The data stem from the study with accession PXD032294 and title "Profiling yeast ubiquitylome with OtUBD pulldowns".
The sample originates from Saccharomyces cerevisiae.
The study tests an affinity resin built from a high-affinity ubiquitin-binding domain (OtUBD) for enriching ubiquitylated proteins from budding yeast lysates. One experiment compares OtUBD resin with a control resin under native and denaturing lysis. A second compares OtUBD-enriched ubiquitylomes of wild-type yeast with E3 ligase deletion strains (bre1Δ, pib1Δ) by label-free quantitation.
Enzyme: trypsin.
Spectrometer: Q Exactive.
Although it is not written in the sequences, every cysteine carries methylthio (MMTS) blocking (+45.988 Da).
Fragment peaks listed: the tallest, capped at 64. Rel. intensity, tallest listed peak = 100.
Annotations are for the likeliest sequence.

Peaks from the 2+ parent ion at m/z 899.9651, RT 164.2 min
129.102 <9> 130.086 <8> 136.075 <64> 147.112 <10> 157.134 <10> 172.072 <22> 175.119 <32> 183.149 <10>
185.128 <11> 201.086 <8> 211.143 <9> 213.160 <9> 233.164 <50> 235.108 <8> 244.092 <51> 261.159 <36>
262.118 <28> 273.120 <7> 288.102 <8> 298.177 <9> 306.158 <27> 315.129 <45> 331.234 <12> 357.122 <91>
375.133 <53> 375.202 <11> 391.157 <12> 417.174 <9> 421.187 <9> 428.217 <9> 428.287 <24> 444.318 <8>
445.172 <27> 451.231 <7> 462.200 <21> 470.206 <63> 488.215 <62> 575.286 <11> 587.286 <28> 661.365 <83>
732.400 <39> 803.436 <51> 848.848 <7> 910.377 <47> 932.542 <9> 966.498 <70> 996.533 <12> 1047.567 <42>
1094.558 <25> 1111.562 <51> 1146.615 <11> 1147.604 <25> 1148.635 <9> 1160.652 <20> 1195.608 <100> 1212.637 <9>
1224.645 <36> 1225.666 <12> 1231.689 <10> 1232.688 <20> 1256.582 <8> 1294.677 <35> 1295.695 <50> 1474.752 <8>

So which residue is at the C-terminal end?
K, lysine.

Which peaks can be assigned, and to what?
{"147.11": "y1 +K", "331.23": "y3 +AI", "444.32": "y4 +L", "996.53": "y8", "1111.56": "y9 +D", "1224.65": "y10 +I", "1295.70": "y11 +A", "261.16": "b2 +IF", "375.20": "b3 +N", "575.29": "b5 +EA", "129.10": "y1-H2O", "130.09": "y1-NH3", "932.54": "y8-CH4SO", "1047.57": "y9-CH4SO", "1094.56": "y9-NH3", "1160.65": "y10-CH4SO", "1231.69": "y11-CH4SO", "233.16": "a2", "315.13": "int NEA", "391.16": "int FNE", "462.20": "int FNEA", "136.08": "imm Y"}

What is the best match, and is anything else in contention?
* IFNEAIDYLM(ox)ELAIK, 0.99

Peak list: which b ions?
b2, b3 and b5.

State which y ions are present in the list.
y1, y3, y4, y8, y9, y10 and y11.